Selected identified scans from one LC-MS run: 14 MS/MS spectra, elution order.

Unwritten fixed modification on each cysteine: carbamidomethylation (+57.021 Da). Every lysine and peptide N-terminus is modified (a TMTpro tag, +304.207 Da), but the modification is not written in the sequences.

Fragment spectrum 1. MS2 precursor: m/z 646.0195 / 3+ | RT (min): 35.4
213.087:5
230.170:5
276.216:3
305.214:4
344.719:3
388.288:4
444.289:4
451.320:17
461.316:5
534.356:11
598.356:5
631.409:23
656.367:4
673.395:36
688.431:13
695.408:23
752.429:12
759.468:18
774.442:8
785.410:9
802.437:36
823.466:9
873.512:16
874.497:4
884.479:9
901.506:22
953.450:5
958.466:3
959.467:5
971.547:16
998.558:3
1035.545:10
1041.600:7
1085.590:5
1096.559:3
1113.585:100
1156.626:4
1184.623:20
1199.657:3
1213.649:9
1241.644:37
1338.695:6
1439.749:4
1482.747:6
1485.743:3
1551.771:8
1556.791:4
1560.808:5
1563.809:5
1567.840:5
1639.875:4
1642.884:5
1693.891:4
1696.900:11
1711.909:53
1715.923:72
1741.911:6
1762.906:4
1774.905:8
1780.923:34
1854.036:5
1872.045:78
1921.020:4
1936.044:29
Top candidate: RPDEVPDAGPM[Oxidation]K - 0.99
Assigned peaks: internal PD at 213.09, tag ion at 305.21, y1 at 451.32, b1 at 461.32, y2-64 at 534.36, y2 at 598.36, y3-64 at 631.41, b3-17 at 656.37, b3 at 673.40, y4-64 at 688.43, y3 at 695.41, y4 at 752.43, y5-64 at 759.47, a4 at 774.44, b4-17 at 785.41, b4 at 802.44, y5 at 823.47, a5 at 873.51, y6-64 at 874.50, b5-17 at 884.48, b5 at 901.51, y7-64 at 971.55, b6 at 998.56, y7 at 1035.55, a7 at 1085.59, b7-17 at 1096.56, b7 at 1113.59, a8 at 1156.63, b8 at 1184.62, y9-64 at 1199.66, a9 at 1213.65, b9 at 1241.64, b10 at 1338.70, b11 at 1485.74, prec at 1936.04

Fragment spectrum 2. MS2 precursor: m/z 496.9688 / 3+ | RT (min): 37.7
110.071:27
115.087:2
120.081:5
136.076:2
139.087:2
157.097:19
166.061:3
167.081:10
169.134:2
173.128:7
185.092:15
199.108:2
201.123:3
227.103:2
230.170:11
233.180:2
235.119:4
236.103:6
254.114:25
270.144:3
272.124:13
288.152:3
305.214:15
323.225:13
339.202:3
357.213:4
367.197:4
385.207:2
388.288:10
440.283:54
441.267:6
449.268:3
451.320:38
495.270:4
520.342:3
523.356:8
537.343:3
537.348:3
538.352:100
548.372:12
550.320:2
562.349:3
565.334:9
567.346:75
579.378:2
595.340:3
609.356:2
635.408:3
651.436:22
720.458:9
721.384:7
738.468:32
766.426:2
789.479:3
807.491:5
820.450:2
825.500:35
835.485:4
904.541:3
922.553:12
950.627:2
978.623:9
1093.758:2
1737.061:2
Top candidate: VYPSSLSK - 0.99
Assigned peaks: imm Y at 136.08, internal PS-28 at 157.10, internal PS-18 at 167.08, internal SL-28 at 173.13, internal PS at 185.09, internal SL at 201.12, internal PSS-18 at 254.11, internal PSS at 272.12, tag ion at 305.21, internal PSSL at 385.21, y1 at 451.32, y2-18 at 520.34, y2 at 538.35, b2 at 567.35, y3 at 651.44, y4-18 at 720.46, y4 at 738.47, y5-18 at 807.49, b5-18 at 820.45, y5 at 825.50, y6-18 at 904.54, y6 at 922.55

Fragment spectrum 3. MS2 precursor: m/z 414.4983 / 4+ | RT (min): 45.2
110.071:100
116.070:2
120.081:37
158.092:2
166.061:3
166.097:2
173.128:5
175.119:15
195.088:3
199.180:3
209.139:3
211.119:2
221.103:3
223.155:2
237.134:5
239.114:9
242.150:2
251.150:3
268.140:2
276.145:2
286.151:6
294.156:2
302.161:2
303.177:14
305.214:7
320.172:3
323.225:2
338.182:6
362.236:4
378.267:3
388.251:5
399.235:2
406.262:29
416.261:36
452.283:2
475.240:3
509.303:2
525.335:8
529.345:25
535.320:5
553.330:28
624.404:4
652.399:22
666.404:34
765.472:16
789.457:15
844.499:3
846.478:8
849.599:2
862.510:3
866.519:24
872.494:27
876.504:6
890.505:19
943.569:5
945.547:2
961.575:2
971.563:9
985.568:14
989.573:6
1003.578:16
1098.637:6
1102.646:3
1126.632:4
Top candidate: TFVHTVHLLQR - 0.99
Assigned peaks: imm H at 110.07, imm F at 120.08, y1-17 at 158.09, y1 at 175.12, internal VH-28 at 209.14, internal HT-28 at 211.12, internal HT-18 at 221.10, internal HL-28 at 223.16, internal VH at 237.13, internal HT at 239.11, internal LQ at 242.15, internal HL at 251.15, y2-17 at 286.15, y2 at 303.18, tag ion at 305.21, internal VHT-18 at 320.17, internal VHT at 338.18, a1 at 378.27, y3-17 at 399.24, b1 at 406.26, y3 at 416.26, internal HTVH at 475.24, a2 at 525.34, y4 at 529.35, b2-18 at 535.32, b2 at 553.33, a3 at 624.40, b3 at 652.40, y5 at 666.40, y6 at 765.47, b4 at 789.46, a5 at 862.51, y7 at 866.52, b5-18 at 872.49, b5 at 890.51, a6 at 961.58, b6-18 at 971.56, y8-18 at 985.57, b6 at 989.57, y8 at 1003.58, a7 at 1098.64, y9 at 1102.65, b7 at 1126.63

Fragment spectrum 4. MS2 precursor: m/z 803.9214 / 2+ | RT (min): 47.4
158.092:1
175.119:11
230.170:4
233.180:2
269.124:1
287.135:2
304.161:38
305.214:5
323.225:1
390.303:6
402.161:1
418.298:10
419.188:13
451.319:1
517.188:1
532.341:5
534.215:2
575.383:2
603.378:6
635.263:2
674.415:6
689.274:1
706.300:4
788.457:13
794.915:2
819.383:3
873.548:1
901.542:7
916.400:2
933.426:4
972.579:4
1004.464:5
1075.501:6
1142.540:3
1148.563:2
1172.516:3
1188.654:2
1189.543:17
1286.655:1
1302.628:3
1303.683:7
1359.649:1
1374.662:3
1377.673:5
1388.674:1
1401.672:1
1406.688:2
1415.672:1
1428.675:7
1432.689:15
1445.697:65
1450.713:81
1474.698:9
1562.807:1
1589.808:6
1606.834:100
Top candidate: INAANIATDDER - 0.99
Assigned peaks: y1-17 at 158.09, y1 at 175.12, y2-17 at 287.14, y2 at 304.16, tag ion at 305.21, a1 at 390.30, y3-17 at 402.16, b1 at 418.30, y3 at 419.19, y4-17 at 517.19, b2 at 532.34, y4 at 534.22, a3 at 575.38, b3 at 603.38, y5 at 635.26, b4 at 674.42, y6-17 at 689.27, y6 at 706.30, b5 at 788.46, prec-18^2 at 794.92, y7 at 819.38, a6 at 873.55, b6 at 901.54, y8-17 at 916.40, y8 at 933.43, b7 at 972.58, y9 at 1004.46, y10 at 1075.50, y11-17 at 1172.52, b9 at 1188.65, y11 at 1189.54, b10-17 at 1286.66, b10 at 1303.68, prec at 1606.83

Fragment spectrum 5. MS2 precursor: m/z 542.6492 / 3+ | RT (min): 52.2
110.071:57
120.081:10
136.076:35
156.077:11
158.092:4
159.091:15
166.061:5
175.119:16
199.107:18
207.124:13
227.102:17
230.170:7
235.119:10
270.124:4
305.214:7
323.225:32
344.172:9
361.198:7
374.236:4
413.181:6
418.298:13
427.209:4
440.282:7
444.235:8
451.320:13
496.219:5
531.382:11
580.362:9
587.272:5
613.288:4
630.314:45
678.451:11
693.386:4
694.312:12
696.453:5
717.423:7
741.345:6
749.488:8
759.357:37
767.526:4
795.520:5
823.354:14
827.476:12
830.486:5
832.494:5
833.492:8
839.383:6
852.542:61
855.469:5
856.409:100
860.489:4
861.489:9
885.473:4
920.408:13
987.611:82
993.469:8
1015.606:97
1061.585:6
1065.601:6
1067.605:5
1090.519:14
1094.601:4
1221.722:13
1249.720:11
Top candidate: LIFACHEK - 0.90
Assigned peaks: imm H at 110.07, imm F at 120.08, tag ion at 305.21, b1 at 418.30, y1 at 451.32, b2 at 531.38, y2 at 580.36, b3 at 678.45, y3 at 717.42, b4 at 749.49

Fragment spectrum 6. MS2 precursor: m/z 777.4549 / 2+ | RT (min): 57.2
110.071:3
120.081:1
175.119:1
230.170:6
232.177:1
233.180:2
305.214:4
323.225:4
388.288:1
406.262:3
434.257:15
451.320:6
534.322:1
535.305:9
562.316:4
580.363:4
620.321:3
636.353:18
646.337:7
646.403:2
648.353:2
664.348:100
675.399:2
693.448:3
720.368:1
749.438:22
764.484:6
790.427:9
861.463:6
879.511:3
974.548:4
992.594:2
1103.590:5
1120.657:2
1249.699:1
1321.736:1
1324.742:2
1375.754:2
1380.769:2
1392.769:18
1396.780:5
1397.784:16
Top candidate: EQLDALEK - 0.99
Assigned peaks: tag ion at 305.21, a1 at 406.26, b1 at 434.26, y1 at 451.32, a2 at 534.32, b2 at 562.32, y2 at 580.36, b3 at 675.40, y3 at 693.45, y4 at 764.48, b4 at 790.43, b5 at 861.46, y5 at 879.51, b6 at 974.55, y6 at 992.59, b7 at 1103.59, y7 at 1120.66

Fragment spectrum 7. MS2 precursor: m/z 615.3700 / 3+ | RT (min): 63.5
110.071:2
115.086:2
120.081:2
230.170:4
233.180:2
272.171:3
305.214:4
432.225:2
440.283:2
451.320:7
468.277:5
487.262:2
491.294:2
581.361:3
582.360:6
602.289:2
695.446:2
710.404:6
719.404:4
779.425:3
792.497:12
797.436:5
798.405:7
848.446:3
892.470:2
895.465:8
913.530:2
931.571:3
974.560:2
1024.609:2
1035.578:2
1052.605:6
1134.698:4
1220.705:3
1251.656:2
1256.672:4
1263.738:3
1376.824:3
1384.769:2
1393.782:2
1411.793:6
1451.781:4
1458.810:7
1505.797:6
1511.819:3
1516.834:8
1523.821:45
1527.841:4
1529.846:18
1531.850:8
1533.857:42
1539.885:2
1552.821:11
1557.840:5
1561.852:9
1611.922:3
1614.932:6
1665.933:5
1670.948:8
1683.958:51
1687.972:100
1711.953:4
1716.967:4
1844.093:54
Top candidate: YLESVRPLMK - 0.90
Assigned peaks: tag ion at 305.21, a1 at 440.28, y1 at 451.32, b1 at 468.28, b2 at 581.36, y2 at 582.36, y3 at 695.45, b3 at 710.40, b4-18 at 779.43, y4 at 792.50, b4 at 797.44, y5-17 at 931.57, a6 at 1024.61, b6-17 at 1035.58, b6 at 1052.61, y7 at 1134.70, y8 at 1263.74, y9 at 1376.82, b9 at 1393.78, prec at 1844.09

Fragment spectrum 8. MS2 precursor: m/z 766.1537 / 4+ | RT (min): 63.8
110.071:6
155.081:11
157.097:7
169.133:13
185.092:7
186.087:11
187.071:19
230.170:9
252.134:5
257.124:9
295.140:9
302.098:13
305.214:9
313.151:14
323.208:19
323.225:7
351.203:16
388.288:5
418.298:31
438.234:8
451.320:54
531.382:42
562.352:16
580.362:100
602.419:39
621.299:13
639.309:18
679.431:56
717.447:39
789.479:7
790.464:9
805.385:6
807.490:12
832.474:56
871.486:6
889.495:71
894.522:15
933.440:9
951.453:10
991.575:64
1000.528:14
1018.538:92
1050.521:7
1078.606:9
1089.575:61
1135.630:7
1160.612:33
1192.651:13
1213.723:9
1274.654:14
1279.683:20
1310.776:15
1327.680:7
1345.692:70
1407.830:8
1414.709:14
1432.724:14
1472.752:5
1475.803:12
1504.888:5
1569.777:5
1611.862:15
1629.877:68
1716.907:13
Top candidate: IIADDGEAANASPGPVSGGSPSQVEK - 0.99
Assigned peaks: internal PG at 155.08, internal SP-28 at 157.10, internal SP at 185.09, internal AN at 186.09, internal AD at 187.07, internal PGP at 252.13, internal AAN at 257.12, internal PSQ-18 at 295.14, internal ADD at 302.10, tag ion at 305.21, internal PSQ at 313.15, internal PGPV at 351.20, b1 at 418.30, internal PGPVS at 438.23, y1 at 451.32, b2 at 531.38, y2-18 at 562.35, y2 at 580.36, b3 at 602.42, y3 at 679.43, b4 at 717.45, y4-18 at 789.48, y4-17 at 790.46, y4 at 807.49, b5 at 832.47, b6-18 at 871.49, b6 at 889.50, y5 at 894.52, y6 at 991.58, b7-18 at 1000.53, b7 at 1018.54, y7 at 1078.61, b8 at 1089.58, y8 at 1135.63, b9 at 1160.61, y9 at 1192.65, b10 at 1274.65, y10 at 1279.68, b11-18 at 1327.68, b11 at 1345.69, b12-18 at 1414.71, b12 at 1432.72, y12 at 1475.80, b14-17 at 1569.78, y14-18 at 1611.86, y14 at 1629.88, y15 at 1716.91

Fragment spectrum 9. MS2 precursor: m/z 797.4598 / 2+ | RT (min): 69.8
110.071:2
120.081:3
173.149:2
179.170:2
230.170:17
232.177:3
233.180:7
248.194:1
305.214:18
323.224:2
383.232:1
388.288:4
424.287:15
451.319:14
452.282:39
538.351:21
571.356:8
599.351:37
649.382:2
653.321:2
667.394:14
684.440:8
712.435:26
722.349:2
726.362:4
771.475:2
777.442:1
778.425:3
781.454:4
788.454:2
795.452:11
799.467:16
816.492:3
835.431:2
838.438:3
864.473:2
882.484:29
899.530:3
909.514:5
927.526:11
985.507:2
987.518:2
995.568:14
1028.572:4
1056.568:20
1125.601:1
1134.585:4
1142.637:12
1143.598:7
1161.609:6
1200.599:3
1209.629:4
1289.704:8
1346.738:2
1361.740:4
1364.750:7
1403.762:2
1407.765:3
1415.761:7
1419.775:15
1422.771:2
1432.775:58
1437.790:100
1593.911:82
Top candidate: FFLSQESK - 0.99
Assigned peaks: imm F at 120.08, tag ion at 305.21, a1 at 424.29, y1 at 451.32, b1 at 452.28, y2 at 538.35, a2 at 571.36, b2 at 599.35, y3-18 at 649.38, y3 at 667.39, a3 at 684.44, b3 at 712.44, a4 at 771.48, y4-18 at 777.44, y4-17 at 778.43, b4-18 at 781.45, prec-18^2 at 788.45, y4 at 795.45, b4 at 799.47, y5-18 at 864.47, y5 at 882.48, a5 at 899.53, b5-18 at 909.51, b5 at 927.53, y6 at 995.57, a6 at 1028.57, b6 at 1056.57, y7 at 1142.64, b7 at 1143.60, prec at 1593.91

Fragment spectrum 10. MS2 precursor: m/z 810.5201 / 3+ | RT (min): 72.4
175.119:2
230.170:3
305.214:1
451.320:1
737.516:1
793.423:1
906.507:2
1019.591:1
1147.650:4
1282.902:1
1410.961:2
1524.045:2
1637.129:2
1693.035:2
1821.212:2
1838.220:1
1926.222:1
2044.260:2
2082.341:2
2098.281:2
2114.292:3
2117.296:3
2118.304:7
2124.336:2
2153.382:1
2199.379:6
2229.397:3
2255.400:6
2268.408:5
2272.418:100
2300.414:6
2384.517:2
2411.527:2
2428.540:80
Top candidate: KLKGAILTTMLATR - 0.90
Assigned peaks: y1 at 175.12, tag ion at 305.21, b1 at 737.52, y7 at 793.42, y8 at 906.51, y9 at 1019.59, y11 at 1147.65, b3 at 1282.90, b5 at 1410.96, b6 at 1524.05, b7 at 1637.13, y13 at 1693.04, b9-18 at 1821.21

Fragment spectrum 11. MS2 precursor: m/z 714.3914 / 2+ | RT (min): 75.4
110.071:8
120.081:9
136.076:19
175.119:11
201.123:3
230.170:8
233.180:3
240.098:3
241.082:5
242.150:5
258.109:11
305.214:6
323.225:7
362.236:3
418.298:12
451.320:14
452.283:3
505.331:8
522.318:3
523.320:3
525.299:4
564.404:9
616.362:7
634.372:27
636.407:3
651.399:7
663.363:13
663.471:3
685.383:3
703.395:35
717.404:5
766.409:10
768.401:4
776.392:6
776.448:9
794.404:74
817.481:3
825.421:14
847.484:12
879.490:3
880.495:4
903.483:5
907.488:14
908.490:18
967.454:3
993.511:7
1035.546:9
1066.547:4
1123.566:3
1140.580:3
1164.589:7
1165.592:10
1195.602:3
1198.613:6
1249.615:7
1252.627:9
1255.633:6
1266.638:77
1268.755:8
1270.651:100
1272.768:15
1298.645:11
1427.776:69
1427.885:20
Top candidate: GYWGGPAFLR - 0.90
Assigned peaks: imm F at 120.08, imm Y at 136.08, y1 at 175.12, tag ion at 305.21, b1 at 362.24, b2 at 525.30, y7 at 717.40, b4 at 768.40, b5 at 825.42, y8 at 903.48, b7 at 993.51, y9 at 1066.55, b8 at 1140.58, prec at 1427.78

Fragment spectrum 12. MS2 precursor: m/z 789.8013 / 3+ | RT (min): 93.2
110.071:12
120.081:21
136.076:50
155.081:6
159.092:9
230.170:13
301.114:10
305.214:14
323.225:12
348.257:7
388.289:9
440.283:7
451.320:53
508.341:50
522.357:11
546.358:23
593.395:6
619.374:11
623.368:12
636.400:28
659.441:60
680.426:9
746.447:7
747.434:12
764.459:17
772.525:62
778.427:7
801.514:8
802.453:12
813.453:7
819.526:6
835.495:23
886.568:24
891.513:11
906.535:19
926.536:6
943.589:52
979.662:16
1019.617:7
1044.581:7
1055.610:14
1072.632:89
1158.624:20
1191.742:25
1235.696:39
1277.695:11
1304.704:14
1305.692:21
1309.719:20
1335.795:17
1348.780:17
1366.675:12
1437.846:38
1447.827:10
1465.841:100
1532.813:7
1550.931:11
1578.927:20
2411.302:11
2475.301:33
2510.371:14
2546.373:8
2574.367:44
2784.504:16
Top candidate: GLALLNGEYLLAAQQGK - 0.99
Assigned peaks: imm Y at 136.08, internal NGE at 301.11, tag ion at 305.21, y1 at 451.32, y2 at 508.34, b3 at 546.36, y3-17 at 619.37, y3 at 636.40, b4 at 659.44, y4-18 at 746.45, y4-17 at 747.43, y4 at 764.46, b5 at 772.53, y5 at 835.50, b6 at 886.57, y6 at 906.54, b7 at 943.59, y7 at 1019.62, b8-17 at 1055.61, b8 at 1072.63, b9 at 1235.70, b10 at 1348.78

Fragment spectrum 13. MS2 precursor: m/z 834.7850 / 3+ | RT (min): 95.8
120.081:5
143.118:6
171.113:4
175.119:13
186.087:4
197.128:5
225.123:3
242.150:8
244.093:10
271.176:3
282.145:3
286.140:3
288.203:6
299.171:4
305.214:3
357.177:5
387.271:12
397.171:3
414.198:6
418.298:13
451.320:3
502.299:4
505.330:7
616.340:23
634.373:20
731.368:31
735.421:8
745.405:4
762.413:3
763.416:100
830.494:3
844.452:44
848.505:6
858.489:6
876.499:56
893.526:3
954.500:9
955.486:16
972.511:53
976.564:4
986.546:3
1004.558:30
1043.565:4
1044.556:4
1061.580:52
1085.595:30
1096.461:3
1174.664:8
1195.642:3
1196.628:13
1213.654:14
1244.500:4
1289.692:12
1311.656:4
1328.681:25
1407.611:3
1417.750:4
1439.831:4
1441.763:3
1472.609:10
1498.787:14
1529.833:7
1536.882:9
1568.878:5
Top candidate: LSEELQGLDQLQLDNDVLR - 0.99
Assigned peaks: internal GL-28 at 143.12, internal GL at 171.11, y1 at 175.12, internal QG at 186.09, internal LQ at 242.15, internal DQ at 244.09, y2-17 at 271.18, internal GLD at 286.14, y2 at 288.20, internal LQG at 299.17, tag ion at 305.21, internal LDQ at 357.18, y3 at 387.27, internal QGLD at 414.20, b1 at 418.30, y4 at 502.30, b2 at 505.33, y5 at 616.34, b3 at 634.37, y6 at 731.37, a4 at 735.42, b4-18 at 745.41, b4 at 763.42, y7 at 844.45, a5 at 848.51, b5-18 at 858.49, b5 at 876.50, y8-18 at 954.50, y8-17 at 955.49, y8 at 972.51, a6 at 976.56, b6-18 at 986.55, b6 at 1004.56, b7-18 at 1043.57, b7-17 at 1044.56, b7 at 1061.58, y9 at 1085.60, b8 at 1174.66, y10-18 at 1195.64, y10-17 at 1196.63, y10 at 1213.65, b9 at 1289.69, y11-17 at 1311.66, y11 at 1328.68, b10 at 1417.75, y12 at 1441.76, y13 at 1498.79

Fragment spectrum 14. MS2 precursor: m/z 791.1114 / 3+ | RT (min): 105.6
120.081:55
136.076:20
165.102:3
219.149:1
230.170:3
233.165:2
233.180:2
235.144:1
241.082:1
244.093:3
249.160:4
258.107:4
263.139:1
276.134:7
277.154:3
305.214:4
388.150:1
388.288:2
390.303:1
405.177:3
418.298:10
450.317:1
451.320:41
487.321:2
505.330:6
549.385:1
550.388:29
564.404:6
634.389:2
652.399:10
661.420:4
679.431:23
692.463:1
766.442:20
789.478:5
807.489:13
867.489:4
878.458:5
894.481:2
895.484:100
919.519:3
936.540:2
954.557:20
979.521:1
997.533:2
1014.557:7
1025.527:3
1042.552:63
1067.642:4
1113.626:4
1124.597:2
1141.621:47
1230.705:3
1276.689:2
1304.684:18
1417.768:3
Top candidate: ISFNEFVYIFQEVK - 0.99
Assigned peaks: imm F at 120.08, imm Y at 136.08, internal VY-28 at 235.14, internal NE at 244.09, internal YI-28 at 249.16, internal QE at 258.11, internal VY at 263.14, internal FQ at 276.13, internal YI at 277.15, tag ion at 305.21, a1 at 390.30, internal FQE at 405.18, b1 at 418.30, y1 at 451.32, b2-18 at 487.32, b2 at 505.33, y2 at 550.39, b3-18 at 634.39, b3 at 652.40, y3-18 at 661.42, y3 at 679.43, b4 at 766.44, y4-18 at 789.48, y4 at 807.49, a5 at 867.49, b5-17 at 878.46, b5 at 895.48, y5-18 at 936.54, y5 at 954.56, a6 at 1014.56, b6-17 at 1025.53, b6 at 1042.55, y6 at 1067.64, a7 at 1113.63, b7-17 at 1124.60, b7 at 1141.62, y7 at 1230.71, a8 at 1276.69, b8 at 1304.68, b9 at 1417.77

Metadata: The sample originates from Rattus norvegicus. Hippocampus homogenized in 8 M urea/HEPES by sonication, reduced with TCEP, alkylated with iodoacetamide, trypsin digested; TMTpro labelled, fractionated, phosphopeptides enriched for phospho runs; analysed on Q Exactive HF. Sample details: material: hippocampus; time: young adult (8 weeks old at start); tmt mix: ethanol gavage and water gavage rats; fraction: 17. Peptides were produced with trypsin as the protease. Instrument of acquisition: Q Exactive HF.